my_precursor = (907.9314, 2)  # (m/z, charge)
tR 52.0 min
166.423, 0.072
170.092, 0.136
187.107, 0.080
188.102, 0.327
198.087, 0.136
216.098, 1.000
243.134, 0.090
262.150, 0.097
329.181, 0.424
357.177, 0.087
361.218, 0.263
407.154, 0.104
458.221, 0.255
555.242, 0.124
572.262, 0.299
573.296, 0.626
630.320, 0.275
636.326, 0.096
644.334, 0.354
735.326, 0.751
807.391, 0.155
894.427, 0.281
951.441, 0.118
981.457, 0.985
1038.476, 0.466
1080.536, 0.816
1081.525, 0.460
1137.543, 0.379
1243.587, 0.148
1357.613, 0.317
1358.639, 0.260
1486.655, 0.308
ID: (cam)-SAIENYVSSYAPDVSR
ID confidence: favoured, 75%
Assigned peaks:
187.107  internal-VS
188.102  a2
198.087  b2-H2O
216.098  b2
243.134  internal-IE
262.150  y2
329.181  b3
357.177  internal-IEN
361.218  y3
407.154  internal-ENY
458.221  b4
555.242  b5-NH3
572.262  b5
573.296  y5
644.334  y6
735.326  b6
807.391  y7
894.427  y8
981.457  y9
1080.536  y10
1243.587  y11
1357.613  y12
1486.655  y13

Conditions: In terms of species, the sample is from Amycolatopsis mediterranei S699. Experimental condition: material: cells. Enzymatic digestion was performed using trypsin. What were the spectra measured on? Q Exactive.